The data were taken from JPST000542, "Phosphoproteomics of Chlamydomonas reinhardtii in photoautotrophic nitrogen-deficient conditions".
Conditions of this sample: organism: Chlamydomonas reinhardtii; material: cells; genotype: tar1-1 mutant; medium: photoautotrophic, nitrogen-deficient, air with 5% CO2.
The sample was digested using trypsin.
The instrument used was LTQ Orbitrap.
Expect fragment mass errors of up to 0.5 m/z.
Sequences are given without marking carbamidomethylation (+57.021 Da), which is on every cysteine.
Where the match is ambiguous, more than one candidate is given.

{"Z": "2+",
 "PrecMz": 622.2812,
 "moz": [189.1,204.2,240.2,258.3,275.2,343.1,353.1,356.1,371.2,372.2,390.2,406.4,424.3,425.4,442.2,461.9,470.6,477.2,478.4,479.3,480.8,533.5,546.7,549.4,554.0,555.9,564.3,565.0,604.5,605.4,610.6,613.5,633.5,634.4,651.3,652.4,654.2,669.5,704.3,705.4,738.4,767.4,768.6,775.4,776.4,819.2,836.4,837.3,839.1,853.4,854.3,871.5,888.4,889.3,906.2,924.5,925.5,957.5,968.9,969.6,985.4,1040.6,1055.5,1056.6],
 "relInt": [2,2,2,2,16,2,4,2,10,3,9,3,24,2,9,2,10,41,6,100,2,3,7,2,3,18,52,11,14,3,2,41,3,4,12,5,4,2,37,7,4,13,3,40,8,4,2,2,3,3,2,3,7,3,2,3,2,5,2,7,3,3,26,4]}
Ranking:
#1 TSS[Phospho]LANLSDAGK [almost certain, 98%]
Modifications: phosphorylation on S3
Formula: C47H83N14O23P
Precursor error: -1.2 ppm
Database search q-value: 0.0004
Measured neutral mass: 1242.548 Da
Order not shown by the fragments: T1-S2, G11-K12
Annotation:
204.2  y2 +GK
275.2  y3 +A
390.2  y4 +D
477.2  y5 +S
704.3  y7 +NL
775.4  y8 +A
888.4  y9 +L
1055.5  y10 +S[Phospho]
189.1  b2 +TS
356.1  b3 +S[Phospho]
654.2  b6 +LAN
767.4  b7 +L
854.3  b8 +S
957.5  y10-H3PO4
479.3  y10-H3PO4²⁺
371.2  b4-H3PO4
442.2  b5-H3PO4
669.5  b7-H3PO4
837.3  b8-NH3
613.5  parent-H2O²⁺
478.4  y5 13C
705.4  y7 13C
776.4  y8 13C
889.3  y9 13C
1056.6  y10 13C